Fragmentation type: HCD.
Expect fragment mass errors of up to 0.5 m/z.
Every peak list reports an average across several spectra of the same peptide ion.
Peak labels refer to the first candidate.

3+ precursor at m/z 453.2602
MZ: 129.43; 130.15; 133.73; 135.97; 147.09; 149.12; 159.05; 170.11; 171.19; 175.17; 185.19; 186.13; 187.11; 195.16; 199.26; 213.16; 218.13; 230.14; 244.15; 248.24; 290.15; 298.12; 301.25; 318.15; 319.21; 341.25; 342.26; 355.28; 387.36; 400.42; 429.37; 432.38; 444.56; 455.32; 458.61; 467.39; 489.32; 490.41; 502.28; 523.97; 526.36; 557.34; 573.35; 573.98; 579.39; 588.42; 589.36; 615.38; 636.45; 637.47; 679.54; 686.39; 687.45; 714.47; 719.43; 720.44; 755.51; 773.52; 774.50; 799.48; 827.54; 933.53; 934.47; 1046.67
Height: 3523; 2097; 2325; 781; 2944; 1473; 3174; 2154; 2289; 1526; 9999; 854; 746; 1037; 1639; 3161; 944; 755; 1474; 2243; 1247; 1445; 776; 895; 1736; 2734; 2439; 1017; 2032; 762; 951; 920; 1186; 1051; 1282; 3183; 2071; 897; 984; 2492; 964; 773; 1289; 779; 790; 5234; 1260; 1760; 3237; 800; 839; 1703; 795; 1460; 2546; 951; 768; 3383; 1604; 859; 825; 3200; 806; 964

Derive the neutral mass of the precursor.
The calculation (m/z − 1.00728) × 3 returns 1356.759 Da.

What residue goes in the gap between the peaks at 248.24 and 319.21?
The difference is 70.97, which corresponds to alanine (A), residue mass 71.04.

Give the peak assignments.
147.09  y1 +K
248.24  y2 +T
319.21  y3 +A
432.38  y4 +I
579.39  y5 +F
636.45  y6 +G
773.52  y7 +H
387.36  y7++
933.53  y8 +C(cam)
467.39  y8++
1046.67  y9 +L
523.97  y9++
573.35  y10++ +V
213.16  b2 +IV
130.15  y1-NH3
230.14  y2-H2O
301.25  y3-H2O
755.51  y7-H2O
195.16  b2-H2O
185.19  a2
557.34  a5
637.47  y6 iso1
774.50  y7 iso1
934.47  y8 iso1

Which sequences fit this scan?
IVVLC(cam)HGFIATK (confident)

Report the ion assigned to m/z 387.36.
It is y7++ at m/z 387.36: the last 7 residues (HGFIATK), charge 2+.

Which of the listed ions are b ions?
b2.

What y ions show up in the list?
y1, y2, y3, y4, y5, y6, y7, y8, y9 and y10.